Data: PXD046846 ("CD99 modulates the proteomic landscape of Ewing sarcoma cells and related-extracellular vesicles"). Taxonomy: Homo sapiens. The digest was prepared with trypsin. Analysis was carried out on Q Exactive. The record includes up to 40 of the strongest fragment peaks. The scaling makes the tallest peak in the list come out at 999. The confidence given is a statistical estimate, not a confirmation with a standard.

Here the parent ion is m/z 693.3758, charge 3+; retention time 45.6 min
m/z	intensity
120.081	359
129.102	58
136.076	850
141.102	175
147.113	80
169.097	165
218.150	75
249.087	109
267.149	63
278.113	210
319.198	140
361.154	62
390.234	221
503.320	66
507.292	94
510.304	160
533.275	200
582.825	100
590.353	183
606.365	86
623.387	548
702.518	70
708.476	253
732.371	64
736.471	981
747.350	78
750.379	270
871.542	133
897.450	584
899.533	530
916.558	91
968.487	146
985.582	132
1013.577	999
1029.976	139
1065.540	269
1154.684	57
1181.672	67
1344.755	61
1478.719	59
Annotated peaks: {"147.113": "y1", "218.150": "y2", "319.198": "y3", "390.234": "y4", "503.320": "y5", "590.353": "y6", "750.379": "y7", "897.450": "y8", "968.487": "y9", "1065.540": "y10", "533.275": "y10++", "510.304": "b4", "623.387": "b5", "736.471": "b6", "899.533": "b7", "1013.577": "b8", "507.292": "b8++", "1181.672": "b10", "129.102": "y1-H2O", "732.371": "y7-H2O", "606.365": "b5-NH3", "582.825": "b10-NH3++", "708.476": "a6", "871.542": "a7", "985.582": "a8", "141.102": "int(PA-CO)", "169.097": "int(PA)", "278.113": "int(YN)", "361.154": "int(C[+57.0215]SL)", "120.081": "imm F", "136.076": "imm Y"}
Proposed sequence: [+26.0157]-VRVELLYNPAFC[+57.0215]SLATAK
ID confidence: 0.80
Other candidates: anything else (0.20)
Neutral mass: 2077.106 Da